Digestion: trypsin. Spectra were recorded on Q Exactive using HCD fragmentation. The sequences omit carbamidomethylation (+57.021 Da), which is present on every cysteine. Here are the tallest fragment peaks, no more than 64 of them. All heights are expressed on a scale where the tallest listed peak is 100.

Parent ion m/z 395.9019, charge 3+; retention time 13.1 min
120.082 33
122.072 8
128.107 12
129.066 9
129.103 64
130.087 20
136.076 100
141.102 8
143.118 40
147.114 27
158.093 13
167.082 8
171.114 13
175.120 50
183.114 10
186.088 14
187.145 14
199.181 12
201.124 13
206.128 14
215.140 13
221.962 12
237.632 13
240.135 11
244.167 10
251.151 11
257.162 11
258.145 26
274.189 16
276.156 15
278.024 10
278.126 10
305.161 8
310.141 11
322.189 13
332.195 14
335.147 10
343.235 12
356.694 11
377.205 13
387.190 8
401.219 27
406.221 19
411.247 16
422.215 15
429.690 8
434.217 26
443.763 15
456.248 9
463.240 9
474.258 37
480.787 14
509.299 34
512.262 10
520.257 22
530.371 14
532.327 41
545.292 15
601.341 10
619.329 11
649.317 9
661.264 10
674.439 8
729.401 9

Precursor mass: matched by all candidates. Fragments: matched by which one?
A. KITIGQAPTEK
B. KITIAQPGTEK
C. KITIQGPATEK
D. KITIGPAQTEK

A. Looking at matched b and y ions, we get 7 for A, 5 for B, 5 for C and 4 for D.

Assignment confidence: 0.99
Peak labels:
147.11  y1+
276.16  y2+
377.21  y3+
474.26  y4+
237.63  y4++
545.29  y5+
343.24  b3+
129.10  y1-H2O+
130.09  y1-NH3+
258.15  y2-H2O+
456.25  y4-H2O+